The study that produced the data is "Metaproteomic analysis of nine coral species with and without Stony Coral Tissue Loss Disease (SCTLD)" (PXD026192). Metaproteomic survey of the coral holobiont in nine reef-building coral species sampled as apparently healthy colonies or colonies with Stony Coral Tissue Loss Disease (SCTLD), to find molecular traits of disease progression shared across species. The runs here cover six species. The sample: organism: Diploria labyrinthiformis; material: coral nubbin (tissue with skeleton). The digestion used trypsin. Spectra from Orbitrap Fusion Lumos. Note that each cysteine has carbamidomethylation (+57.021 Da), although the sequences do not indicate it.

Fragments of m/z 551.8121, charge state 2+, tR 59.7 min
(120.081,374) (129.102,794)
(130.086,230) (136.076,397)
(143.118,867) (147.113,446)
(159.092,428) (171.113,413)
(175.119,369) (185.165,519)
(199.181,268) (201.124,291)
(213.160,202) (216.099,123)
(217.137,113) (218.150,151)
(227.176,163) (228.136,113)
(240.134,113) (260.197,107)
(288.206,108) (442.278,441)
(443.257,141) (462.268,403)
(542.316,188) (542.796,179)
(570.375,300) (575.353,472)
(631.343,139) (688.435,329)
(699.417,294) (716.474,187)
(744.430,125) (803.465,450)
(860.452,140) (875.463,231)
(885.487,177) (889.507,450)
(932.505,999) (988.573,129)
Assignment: AVEDLLSSLR
Match probability: 99%
PTMs: none
Chemical formula: C47H83N13O17
Calculated mass: 1101.6030 Da
Precursor error: +6.0 ppm
Share of listed intensity explained: 36%
Observed mass: 1101.610 Da
Assigned peaks:
143.118,a2
171.113,b2
175.119,y1
288.206,y2
462.268,y4
575.353,y5
688.435,y6
803.465,y7
932.505,y8